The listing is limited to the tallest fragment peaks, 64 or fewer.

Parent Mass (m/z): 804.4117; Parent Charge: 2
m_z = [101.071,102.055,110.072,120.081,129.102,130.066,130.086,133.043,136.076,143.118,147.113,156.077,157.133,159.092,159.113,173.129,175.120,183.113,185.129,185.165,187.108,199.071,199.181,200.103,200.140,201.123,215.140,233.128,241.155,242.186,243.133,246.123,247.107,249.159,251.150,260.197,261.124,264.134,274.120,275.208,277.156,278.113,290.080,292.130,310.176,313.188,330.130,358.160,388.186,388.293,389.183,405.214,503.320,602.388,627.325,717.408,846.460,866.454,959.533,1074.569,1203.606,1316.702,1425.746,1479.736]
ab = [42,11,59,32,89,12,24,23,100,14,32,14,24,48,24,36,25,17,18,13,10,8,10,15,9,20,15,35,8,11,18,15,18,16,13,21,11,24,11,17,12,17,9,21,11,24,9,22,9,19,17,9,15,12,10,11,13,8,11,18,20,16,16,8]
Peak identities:
147.113: y1 +K
275.208: y2 +K
388.293: y3 +L
503.320: y4 +D
602.388: y5 +V
717.408: y6 +D
846.460: y7 +E
959.533: y8 +L
1074.569: y9 +D
1203.606: y10 +E
1316.702: y11 +L
292.130: b2 +QY
405.214: b3 +L
129.102: y1-H2O
130.086: y1-NH3
274.120: b2-H2O
388.186: b3-NH3
101.071: a1
264.134: a2
330.130: DVD internal
358.160: LED internal
102.055: E immonium
136.076: Y immonium
Proposed sequence: QYLEDLEDVDLKK
Reliability: 99%
Other possibilities: none found
Chemical formula: C71H114N16O26
Precursor error: -0.1 ppm
Bond coverage: 11 of 12
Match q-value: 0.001
Taxon: Mus musculus
Neutral mass: 1606.809 Da
Specificity: one end was not made by the enzyme
Residues the ladder does not order: Q1-Y2

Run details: Organism: Mus musculus. Digestion: trypsin. Spectra from Q Exactive HF, fragmentation method HCD.